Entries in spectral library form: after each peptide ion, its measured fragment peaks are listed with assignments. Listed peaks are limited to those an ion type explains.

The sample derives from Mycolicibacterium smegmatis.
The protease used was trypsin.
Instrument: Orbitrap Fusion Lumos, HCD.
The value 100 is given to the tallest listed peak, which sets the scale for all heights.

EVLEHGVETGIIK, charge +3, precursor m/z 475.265
* 129.102 23 (y1-H2O)
* 130.086 15 (y1-NH3)
* 147.112 33 (y1)
* 201.123 38 (a2)
* 211.107 18 (b2-H2O)
* 249.097 19 (EH-H2O internal)
* 260.196 44 (y2)
* 267.108 21 (EH internal)
* 380.192 16 (LEH internal)
* 430.301 32 (y4)
* 468.268 19 (y9-H2O^2+)
* 477.272 100 (y9^2+)
* 531.348 35 (y5)
* 532.788 41 (y10-H2O^2+)
* 598.335 53 (y11^2+)
* 642.379 13 (y6-H2O)
* 647.312 20 (b6-H2O)
* 660.389 33 (y6)
* 665.322 8 (b6)
* 746.380 19 (b7-H2O)
* 759.456 7 (y7)
* 798.466 10 (y8-H2O)
* 816.478 53 (y8)
* 875.422 9 (b8-H2O)
* 953.538 7 (y9)
Match confidence: near certain, 99%